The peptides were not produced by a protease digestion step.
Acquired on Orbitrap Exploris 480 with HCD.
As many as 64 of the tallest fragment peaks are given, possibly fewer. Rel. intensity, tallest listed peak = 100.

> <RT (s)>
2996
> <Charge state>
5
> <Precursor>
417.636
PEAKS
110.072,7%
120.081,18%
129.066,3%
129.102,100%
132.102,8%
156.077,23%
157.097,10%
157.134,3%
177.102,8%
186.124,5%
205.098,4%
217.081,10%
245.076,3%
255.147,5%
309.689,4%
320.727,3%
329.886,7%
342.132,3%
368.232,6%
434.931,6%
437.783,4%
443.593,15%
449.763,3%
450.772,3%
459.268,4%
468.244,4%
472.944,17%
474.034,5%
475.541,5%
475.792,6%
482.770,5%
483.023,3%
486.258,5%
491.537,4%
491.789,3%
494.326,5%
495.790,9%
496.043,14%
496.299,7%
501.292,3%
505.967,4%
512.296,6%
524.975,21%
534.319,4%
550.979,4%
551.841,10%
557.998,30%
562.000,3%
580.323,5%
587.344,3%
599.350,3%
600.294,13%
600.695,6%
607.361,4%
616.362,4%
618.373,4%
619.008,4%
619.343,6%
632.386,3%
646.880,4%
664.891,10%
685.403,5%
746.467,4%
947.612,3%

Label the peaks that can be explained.
156.077: y1; 255.147: y2; 368.232: y3; 618.373: y5; 309.689: y5²⁺; 746.467: y6; 437.783: y7²⁺; 494.326: y8²⁺; 329.886: y8³⁺; 551.841: y9²⁺; 616.362: y10²⁺; 664.891: y11²⁺; 443.593: y11³⁺; 562.000: y14³⁺; 157.097: b2; 607.361: y10-H2O²⁺; 129.102: a2; 217.081: int DE-CO; 245.076: int DE; 342.132: int PED; 486.258: int DEKL; 110.072: H immonium

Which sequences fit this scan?
GVDEKLNPEDIKKHLLVH [near certain, 99%]